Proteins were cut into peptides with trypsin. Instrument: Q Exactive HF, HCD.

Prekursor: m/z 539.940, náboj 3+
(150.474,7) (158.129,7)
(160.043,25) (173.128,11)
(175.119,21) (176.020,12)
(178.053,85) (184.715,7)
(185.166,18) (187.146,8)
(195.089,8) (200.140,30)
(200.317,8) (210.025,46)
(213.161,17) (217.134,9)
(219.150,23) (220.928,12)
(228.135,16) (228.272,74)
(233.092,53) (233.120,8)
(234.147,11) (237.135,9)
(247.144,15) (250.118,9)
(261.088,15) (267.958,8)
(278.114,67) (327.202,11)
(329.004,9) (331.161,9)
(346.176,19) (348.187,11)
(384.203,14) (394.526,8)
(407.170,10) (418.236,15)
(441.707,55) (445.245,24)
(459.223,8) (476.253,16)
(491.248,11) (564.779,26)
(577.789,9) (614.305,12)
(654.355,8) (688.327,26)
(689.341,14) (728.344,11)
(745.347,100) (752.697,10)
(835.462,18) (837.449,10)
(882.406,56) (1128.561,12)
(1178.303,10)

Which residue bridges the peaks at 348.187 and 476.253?
They sit 128.066 apart, and that matches glutamine (Q) (residue mass 128.059).

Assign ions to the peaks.
234.147: y2
250.118: a2
261.088: b2-NH3
278.114: b2
327.202: NLV internal
331.161: y3-NH3
348.187: y3
384.203: FVH internal
407.170: HGPD internal
441.707: y8 2+
459.223: y4-NH3
476.253: y4
491.248: y9 2+
564.779: y10 2+
614.305: y11 2+
688.327: y6
745.347: y7
882.406: y8
1128.561: y10

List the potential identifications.
YNLVFVHGPDQNSK - secure, 99%